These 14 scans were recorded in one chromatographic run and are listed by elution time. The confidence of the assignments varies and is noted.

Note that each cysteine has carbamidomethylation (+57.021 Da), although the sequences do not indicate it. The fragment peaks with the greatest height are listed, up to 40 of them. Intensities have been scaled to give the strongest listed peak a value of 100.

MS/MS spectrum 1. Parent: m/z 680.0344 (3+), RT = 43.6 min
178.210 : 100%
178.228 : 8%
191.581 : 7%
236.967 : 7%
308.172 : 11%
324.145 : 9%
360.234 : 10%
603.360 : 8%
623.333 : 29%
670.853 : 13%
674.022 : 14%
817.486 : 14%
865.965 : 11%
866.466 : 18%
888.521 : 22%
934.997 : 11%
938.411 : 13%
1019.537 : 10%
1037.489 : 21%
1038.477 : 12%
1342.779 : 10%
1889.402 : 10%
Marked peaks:
360.23 y3 +GRK
603.36 y5 +KD
817.49 y7 +TL
888.52 y8 +A
865.97 y15++
623.33 y16+++ +H
308.17 b3 +GIH
938.41 b8
1037.49 b9 +V
674.02 parent-H2O+++
866.47 y15++ iso1
Best candidate: GIHCNQVEVIATLKDGRK (90%)
Precursor error: +1.2 ppm
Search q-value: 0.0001
Observed mass: 2037.081 Da
Order not shown by the fragments: G1-I2, C4-E8, T12-L13, K14-D15, G16-K18

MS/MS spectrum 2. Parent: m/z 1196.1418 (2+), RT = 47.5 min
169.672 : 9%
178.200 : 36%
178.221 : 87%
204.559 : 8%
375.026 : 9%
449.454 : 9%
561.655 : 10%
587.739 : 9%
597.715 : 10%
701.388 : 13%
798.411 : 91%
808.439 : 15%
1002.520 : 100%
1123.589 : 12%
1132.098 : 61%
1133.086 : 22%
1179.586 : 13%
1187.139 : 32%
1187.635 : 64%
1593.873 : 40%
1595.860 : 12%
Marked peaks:
808.44 y7
1593.87 y14
798.41 b7
1002.52 b18++
1187.14 parent-H2O++
1187.64 parent-NH3++
Best candidate: VLRENADSLQTSLRPHADQLK (60%); other (40%)
Observed mass: 2390.269 Da

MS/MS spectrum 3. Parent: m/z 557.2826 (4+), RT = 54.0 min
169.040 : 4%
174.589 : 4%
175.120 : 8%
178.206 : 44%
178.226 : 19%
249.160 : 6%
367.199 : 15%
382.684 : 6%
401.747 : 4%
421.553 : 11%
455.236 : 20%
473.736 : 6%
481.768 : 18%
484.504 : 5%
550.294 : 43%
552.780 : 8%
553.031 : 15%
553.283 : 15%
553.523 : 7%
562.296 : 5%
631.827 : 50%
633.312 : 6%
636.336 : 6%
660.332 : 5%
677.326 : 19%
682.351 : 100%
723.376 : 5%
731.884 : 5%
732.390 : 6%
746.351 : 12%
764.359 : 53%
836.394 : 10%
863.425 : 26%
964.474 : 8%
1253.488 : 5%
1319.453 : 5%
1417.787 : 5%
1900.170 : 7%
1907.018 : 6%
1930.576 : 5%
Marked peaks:
175.12 y1 +R
401.75 y7++
481.77 y8++ +C
550.29 y9++ +H
367.20 y9+++
631.83 y10++ +Y
421.55 y10+++
682.35 y11++ +T
455.24 y11+++
731.88 y12++ +V
562.30 b4
677.33 b5 +D
764.36 b6 +S
382.68 b6++
863.43 b7 +V
964.47 b8 +T
723.38 y12-NH3++
746.35 b6-H2O
473.74 b8-H2O++
552.78 parent-H2O++++
553.03 parent-NH3++++
553.28 parent-NH3++++ iso1
732.39 y12++ iso1
Best candidate: YRLEDSVTYHCSRGLTLR (99%)
Precursor error: +0.1 ppm
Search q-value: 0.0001
Observed mass: 2225.101 Da
Order not shown by the fragments: Y1-E4, S12-L17

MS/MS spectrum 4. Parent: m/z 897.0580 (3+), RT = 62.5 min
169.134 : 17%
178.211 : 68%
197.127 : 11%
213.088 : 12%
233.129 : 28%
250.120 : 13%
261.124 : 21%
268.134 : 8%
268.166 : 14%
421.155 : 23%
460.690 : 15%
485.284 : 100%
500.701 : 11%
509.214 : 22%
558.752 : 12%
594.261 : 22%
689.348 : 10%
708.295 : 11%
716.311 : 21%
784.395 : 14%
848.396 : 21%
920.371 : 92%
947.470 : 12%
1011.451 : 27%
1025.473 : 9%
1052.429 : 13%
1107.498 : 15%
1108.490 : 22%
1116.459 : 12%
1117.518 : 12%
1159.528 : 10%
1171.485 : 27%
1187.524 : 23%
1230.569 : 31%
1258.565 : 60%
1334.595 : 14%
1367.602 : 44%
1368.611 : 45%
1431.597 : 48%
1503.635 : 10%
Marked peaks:
485.28 y4
848.40 y7 +TM[Oxidation]D
1011.45 y8 +Y
1171.49 y9 +C
1431.60 y11 +PY
716.31 y11++
708.30 b5
920.37 b7 +PD
460.69 b7++
509.21 b8++ +P
558.75 b9++ +V
1187.52 b10 +A
594.26 b10++
1258.57 b11 +A
784.40 y7-CH4SO
1367.60 y11-CH4SO
1117.52 y19-H2O++
500.70 b8-NH3++
250.12 a2
1159.53 a10
1230.57 a11
169.13 PV-CO internal
197.13 PV internal
213.09 PD internal
233.13 PY-CO internal
261.12 PY internal
268.17 PVA internal
421.16 PYC internal
1368.61 y11-CH4SO iso1
Best candidate: NYCRNPDPVAAPYCYTM[Oxidation]DPNVR (90%)
Precursor error: +0.1 ppm
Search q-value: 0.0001
Observed mass: 2688.152 Da
Order not shown by the fragments: N1-N5, P6-D7, P12-Y13, T16-D18, P19-R22

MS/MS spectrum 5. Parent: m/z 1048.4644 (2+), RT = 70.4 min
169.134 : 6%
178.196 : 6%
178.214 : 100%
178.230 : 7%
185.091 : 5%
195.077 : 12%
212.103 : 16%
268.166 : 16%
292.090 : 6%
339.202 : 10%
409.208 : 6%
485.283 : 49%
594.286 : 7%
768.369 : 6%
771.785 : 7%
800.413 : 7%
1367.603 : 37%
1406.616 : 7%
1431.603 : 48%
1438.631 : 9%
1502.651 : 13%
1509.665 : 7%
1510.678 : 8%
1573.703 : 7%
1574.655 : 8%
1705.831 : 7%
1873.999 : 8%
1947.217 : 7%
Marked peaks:
485.28 y4
1431.60 y11
1502.65 y12 +A
1573.70 y13 +A
212.10 b2 +NP
594.29 b6
1367.60 y11-CH4SO
195.08 b2-NH3
268.17 PVA internal
339.20 PVAA internal
409.21 PDPV internal
Best candidate: NPDPVAAPYCYTM[Oxidation]DPNVR (90%)
Precursor error: +0.2 ppm
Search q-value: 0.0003
Observed mass: 2094.914 Da
Order not shown by the fragments: N1-P2, D3-V5, P8-D14, P15-R18

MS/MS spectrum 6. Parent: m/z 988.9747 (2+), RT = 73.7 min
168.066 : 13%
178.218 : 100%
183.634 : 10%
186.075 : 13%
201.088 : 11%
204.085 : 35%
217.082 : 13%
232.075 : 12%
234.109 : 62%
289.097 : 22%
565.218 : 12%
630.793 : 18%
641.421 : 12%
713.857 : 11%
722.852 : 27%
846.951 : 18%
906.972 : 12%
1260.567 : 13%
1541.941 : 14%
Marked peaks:
234.11 y2 +SQ
232.08 b2 +CA
289.10 b3 +G
1260.57 b12
630.79 b12++
722.85 b14++ +LA
217.08 y2-NH3
201.09 EA internal
Best candidate: CAGPEAM[Oxidation]KGQTLLAVAESQ (90%)
Precursor error: +0.3 ppm
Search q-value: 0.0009
Observed mass: 1975.935 Da
Order not shown by the fragments: C1-A2, P4-L12, L13-A14, V15-E17, S18-Q19

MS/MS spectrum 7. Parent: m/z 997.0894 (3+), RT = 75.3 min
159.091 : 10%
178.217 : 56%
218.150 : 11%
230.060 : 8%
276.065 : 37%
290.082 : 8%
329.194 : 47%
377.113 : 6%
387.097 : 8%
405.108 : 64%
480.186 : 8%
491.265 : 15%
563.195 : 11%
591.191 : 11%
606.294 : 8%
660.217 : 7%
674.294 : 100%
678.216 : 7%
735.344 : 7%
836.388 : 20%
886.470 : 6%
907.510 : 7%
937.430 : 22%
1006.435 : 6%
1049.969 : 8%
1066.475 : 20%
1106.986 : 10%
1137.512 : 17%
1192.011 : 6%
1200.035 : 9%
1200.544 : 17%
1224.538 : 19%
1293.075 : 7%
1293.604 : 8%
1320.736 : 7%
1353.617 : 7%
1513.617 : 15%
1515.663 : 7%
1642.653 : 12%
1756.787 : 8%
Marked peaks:
218.15 y2 +AK
491.27 y4 +CI
606.29 y5 +D
735.34 y6 +E
836.39 y7 +T
937.43 y8 +T
1066.48 y9 +E
1137.51 y10 +A
1224.54 y11 +S
1513.62 y13 +CE
1642.65 y14 +E
1006.44 y18++
1049.97 y19++ +S
1106.99 y20++ +N
1200.04 y22++ +SV
1293.08 y23++ +W
276.07 b2 +CD
405.11 b3 +E
591.19 b4 +W
678.22 b5 +S
674.29 b12++
387.10 b3-H2O
660.22 b5-H2O
377.11 a3
563.20 a4
290.08 EC internal
159.09 imm(W)
1200.54 y22++ iso1
Best candidate: CDEWSVNSAGKIECESAETTEDCIAK (99%)
Precursor error: +1.4 ppm
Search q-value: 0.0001
Observed mass: 2988.246 Da
Order not shown by the fragments: C1-D2, A9-I12, C14-E15, C23-I24, A25-K26

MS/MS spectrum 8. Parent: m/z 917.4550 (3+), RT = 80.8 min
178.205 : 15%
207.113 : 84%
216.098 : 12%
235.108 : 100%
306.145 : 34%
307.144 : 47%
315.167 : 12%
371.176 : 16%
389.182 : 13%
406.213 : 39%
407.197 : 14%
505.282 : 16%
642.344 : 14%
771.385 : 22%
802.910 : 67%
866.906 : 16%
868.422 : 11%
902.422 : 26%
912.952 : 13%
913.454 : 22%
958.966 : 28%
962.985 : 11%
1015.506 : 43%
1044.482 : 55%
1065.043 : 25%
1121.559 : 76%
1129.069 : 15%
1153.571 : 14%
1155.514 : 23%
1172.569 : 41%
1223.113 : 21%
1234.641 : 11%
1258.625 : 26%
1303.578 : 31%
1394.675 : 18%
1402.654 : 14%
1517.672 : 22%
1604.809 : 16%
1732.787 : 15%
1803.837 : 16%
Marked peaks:
307.14 y2 +CK
406.21 y3 +V
505.28 y4 +V
642.34 y5 +H
771.39 y6 +E
1044.48 y9 +GTD
1303.58 y11 +MQ
1402.65 y12 +V
1517.67 y13 +D
1732.79 y15 +SK
866.91 y15++
1803.84 y16 +A
902.42 y16++
958.97 y17++ +L
1015.51 y18++ +L
1065.04 y19++ +V
1129.07 y20++ +Q
1223.11 y22++ +TS
1258.63 y23++ +A
235.11 b2 +YA
306.15 b3 +A
407.20 b4 +T
1155.51 y10-NH3
389.18 b4-H2O
207.11 a2
216.10 SQ internal
315.17 SQV internal
Best candidate: YAATSQVLLASKDVMQGTDEHVVCK (99%)
Precursor error: +0.6 ppm
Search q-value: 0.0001
Observed mass: 2749.343 Da
Order not shown by the fragments: Y1-A2, S11-K12, M15-Q16, G17-D19, C24-K25
Apparently also in the isolation window: VMPICLPSKDYAEVGR [z=2] - y10 1121.56, y11 1234.64, y12 1394.68, y14 1604.81

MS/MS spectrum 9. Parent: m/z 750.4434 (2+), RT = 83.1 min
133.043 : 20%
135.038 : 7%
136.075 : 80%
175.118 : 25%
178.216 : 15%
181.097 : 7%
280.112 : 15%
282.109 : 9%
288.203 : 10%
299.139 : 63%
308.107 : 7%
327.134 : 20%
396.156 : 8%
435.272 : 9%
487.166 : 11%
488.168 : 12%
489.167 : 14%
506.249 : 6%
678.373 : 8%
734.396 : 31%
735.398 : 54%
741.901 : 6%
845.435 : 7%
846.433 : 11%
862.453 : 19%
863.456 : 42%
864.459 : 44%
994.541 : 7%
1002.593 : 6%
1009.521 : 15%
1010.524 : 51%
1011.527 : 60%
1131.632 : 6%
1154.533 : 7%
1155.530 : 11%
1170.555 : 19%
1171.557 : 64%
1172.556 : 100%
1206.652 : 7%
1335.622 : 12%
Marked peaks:
175.12 y1 +R
288.20 y2 +L
1002.59 y9
1131.63 y10 +E
Best candidate: VVGLEGSDKLTILR (90%)
Precursor error: +0.2 ppm
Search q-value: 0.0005
Observed mass: 1498.872 Da
Order not shown by the fragments: V1-L4, G6-I12

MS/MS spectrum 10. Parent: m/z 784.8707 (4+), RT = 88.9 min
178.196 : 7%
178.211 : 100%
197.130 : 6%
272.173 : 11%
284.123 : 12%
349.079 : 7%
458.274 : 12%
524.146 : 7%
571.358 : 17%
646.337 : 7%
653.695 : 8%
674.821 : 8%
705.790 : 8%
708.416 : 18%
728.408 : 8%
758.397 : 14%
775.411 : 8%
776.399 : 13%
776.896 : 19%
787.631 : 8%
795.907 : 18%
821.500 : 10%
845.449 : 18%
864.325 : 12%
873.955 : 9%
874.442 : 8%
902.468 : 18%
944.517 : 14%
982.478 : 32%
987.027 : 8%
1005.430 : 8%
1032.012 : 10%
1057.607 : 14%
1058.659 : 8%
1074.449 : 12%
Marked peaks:
646.34 y12++
795.91 y15++ +LEG
845.45 y16++ +V
873.96 y17++ +G
902.47 y18++ +G
982.48 y19++ +C
1032.01 y20++ +V
758.40 y22+++ +PL
864.33 b9
1074.45 b11 +PL
Best candidate: DSCKGDSGGPLVCGGVLEGVVTSGSRVCGNR (90%)
Precursor error: +1.3 ppm
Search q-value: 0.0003
Observed mass: 3135.454 Da
Order not shown by the fragments: D1-G9, P10-L11, L17-G19, V20-R31

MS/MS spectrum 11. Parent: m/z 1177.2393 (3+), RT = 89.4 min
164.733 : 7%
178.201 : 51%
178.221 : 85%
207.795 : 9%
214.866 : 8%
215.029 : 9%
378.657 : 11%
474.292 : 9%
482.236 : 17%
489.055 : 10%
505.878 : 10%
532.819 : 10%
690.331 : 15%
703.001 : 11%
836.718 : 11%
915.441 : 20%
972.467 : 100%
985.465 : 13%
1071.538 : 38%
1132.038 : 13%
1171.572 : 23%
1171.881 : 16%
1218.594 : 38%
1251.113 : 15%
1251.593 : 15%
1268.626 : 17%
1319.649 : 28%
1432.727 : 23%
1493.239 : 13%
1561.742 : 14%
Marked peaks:
482.24 y4
690.33 y6 +HA
915.44 y8 +PQ
972.47 y9 +G
1071.54 y10 +V
1218.59 y11 +F
1319.65 y12 +T
1432.73 y13 +L
1493.24 y28++
1268.63 b12
1251.59 b12-NH3
1171.57 parent-NH3+++
Best candidate: EGETKAVDTVHTPEAAANFELTFVGPQHAGSYR (90%)
Precursor error: +1.4 ppm
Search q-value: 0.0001
Observed mass: 3528.696 Da
Order not shown by the fragments: E1-K5, A6-T12, P13-E20, P26-Q27, H28-A29, G30-R33

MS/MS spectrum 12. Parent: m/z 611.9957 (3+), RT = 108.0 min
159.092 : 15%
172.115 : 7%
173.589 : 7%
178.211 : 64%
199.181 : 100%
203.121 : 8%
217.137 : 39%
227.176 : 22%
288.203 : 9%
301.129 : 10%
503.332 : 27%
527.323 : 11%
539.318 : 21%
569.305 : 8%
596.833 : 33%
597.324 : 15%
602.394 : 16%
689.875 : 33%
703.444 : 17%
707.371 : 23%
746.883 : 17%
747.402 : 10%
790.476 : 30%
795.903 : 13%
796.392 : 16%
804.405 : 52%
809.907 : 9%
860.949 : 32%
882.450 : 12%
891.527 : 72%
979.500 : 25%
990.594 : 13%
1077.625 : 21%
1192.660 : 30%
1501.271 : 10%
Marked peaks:
288.20 y2 +LR
503.33 y4 +SK
602.39 y5 +V
703.44 y6 +T
790.48 y7 +S
891.53 y8 +T
990.59 y9 +V
1077.63 y10 +S
539.32 y10++
1192.66 y11 +D
596.83 y11++
689.88 y12++ +W
746.88 y13++ +N
804.41 y14++ +D
860.95 y15++ +L
227.18 b2 +LL
795.90 y14-NH3++
199.18 a2
301.13 NW internal
159.09 imm(W)
Best candidate: LLDNWDSVTSTVSKLR (99%)
Precursor error: +1.1 ppm
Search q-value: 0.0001
Observed mass: 1832.965 Da
Order not shown by the fragments: S13-K14, L15-R16

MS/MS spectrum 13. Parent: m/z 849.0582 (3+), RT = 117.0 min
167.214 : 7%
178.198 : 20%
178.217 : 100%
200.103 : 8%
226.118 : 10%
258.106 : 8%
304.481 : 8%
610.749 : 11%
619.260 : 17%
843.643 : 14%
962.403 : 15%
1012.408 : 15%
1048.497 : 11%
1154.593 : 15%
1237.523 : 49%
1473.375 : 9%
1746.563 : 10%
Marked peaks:
1012.41 y8
1237.52 y10 +PQ
619.26 y10++
200.10 b2 +AQ
1048.50 b10
258.11 y2-H2O
610.75 y10-NH3++
Best candidate: AQGFTEDSIVFLPQTDKCMTEQ (60%); other (40%)
Observed mass: 2544.153 Da

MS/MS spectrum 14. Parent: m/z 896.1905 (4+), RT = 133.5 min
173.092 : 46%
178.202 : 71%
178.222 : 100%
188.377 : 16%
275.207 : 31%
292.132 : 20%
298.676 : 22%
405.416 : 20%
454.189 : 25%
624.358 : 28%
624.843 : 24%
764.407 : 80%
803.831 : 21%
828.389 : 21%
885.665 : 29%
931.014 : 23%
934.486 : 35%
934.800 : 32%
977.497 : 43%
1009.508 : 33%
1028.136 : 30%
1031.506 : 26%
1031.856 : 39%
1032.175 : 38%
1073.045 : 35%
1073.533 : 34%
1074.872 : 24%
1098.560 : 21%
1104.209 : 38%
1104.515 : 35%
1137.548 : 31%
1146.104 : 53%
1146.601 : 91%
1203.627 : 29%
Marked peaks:
275.21 y2 +KK
624.36 y10++
1146.10 y20++
764.41 y20+++
1203.63 y21++ +D
934.49 y24+++ +TFF
1031.51 y26+++ +YQ
173.09 b2 +TA
1146.60 y20++ iso1
Best candidate: TATSEYQTFFDPRTFGLGEADCGLRPLFEKK (60%); other (40%)
Observed mass: 3580.733 Da

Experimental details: Material from Macaca mulatta was analysed. Proteins were proteolysed with trypsin. Which instrument and fragmentation? Orbitrap Fusion Lumos and HCD.